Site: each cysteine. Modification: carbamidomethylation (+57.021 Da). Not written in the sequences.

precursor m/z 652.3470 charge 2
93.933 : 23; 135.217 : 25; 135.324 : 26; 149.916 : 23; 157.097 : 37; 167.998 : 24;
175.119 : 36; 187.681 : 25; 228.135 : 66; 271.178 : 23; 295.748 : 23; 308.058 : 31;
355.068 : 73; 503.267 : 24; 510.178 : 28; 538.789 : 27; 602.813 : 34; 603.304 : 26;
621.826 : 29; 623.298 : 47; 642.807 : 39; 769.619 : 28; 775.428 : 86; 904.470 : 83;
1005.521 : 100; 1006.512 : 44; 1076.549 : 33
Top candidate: VGAATETELKER
Conf.: 99%
Molecular formula: C54H94N16O21
Mass error: +1.2 ppm
Share of listed intensity explained: 49%
Bonds covered: 7 of 11
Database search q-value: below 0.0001
Source protein: Chaperonin GroEL (groEL, A0ABM5LTA9)
Location: 379-390
Order not shown by the fragments: T7-E11
Marked peaks: [(157.097, "b2"), (175.119, "y1"), (228.135, "b3"), (503.267, "y8^2"), (538.789, "y9^2"), (602.813, "y11^2"), (775.428, "y6"), (904.470, "y7"), (1005.521, "y8"), (1076.549, "y9")]

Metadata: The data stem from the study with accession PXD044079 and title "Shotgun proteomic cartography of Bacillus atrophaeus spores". Sample organism: Bacillus atrophaeus ATCC 9372. Experimental condition: strain: ATCC 9372; material: spores; extract: SDS-PAGE single band, trypsin digest. Protein digestion was performed with trypsin. These spectra were measured on Q Exactive HF.